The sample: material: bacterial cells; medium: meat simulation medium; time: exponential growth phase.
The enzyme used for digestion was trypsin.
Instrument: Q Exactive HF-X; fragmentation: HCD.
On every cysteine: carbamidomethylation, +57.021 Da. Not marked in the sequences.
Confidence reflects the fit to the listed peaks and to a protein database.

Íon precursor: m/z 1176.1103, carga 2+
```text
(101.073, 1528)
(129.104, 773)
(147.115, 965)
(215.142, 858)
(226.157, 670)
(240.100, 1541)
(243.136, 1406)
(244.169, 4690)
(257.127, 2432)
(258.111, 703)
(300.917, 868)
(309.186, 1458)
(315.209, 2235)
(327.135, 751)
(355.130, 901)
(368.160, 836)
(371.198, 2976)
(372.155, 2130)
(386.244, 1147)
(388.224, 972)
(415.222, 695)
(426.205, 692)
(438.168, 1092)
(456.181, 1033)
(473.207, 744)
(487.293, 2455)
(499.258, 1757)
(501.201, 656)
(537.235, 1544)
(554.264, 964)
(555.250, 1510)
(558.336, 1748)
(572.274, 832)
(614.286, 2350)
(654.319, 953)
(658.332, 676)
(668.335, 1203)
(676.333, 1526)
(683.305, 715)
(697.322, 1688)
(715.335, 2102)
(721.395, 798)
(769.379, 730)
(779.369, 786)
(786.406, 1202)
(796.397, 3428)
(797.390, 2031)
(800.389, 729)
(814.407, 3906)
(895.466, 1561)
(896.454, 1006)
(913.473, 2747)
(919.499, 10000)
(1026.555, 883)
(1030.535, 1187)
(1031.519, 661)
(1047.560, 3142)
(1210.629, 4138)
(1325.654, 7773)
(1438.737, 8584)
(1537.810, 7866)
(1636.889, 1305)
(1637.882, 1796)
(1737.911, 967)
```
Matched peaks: {"imm. Q": 101.073, "y1-H2O": 129.104, "y1": 147.115, "a2": 215.142, "y2-H2O": 226.157, "internal EQ-H2O": 240.100, "b2": 243.136, "y2": 244.169, "internal QQ": 257.127, "internal EQ": 258.111, "y3": 315.209, "b3": 371.198, "internal QQD": 372.155, "y4": 386.244, "internal DTVV": 415.222, "internal QQDT": 473.207, "y5": 487.293, "b4": 499.258, "internal EQQD": 501.201, "y6": 558.336, "b5": 614.286, "y12-H2O++": 654.319, "b6-H2O": 697.322, "b6": 715.335, "y7": 721.395, "a7": 786.406, "b7-H2O": 796.397, "b7": 814.407, "b8-H2O": 895.466, "b8-NH3": 896.454, "b8": 913.473, "y9": 919.499, "b9": 1026.555, "y10-NH3": 1030.535, "y10": 1047.560, "y11": 1210.629, "y12": 1325.654, "y13": 1438.737, "y14": 1537.810, "y15": 1636.889, "y15 13C": 1637.882, "y16": 1737.911}
Candidate sequences:
1. LEQQDTVVLDYQPTYATAAPK, probability 0.99
Monoisotopic mass: 2350.1693 Da; Explained intensity: 82%; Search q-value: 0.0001; Protein match: DNA mismatch repair protein MutS (mutS, A0AAW9K4J7); Location: 792-812; Species: Carnobacterium maltaromaticum; Order not fixed by the main ion series: L1-E2, P13-T14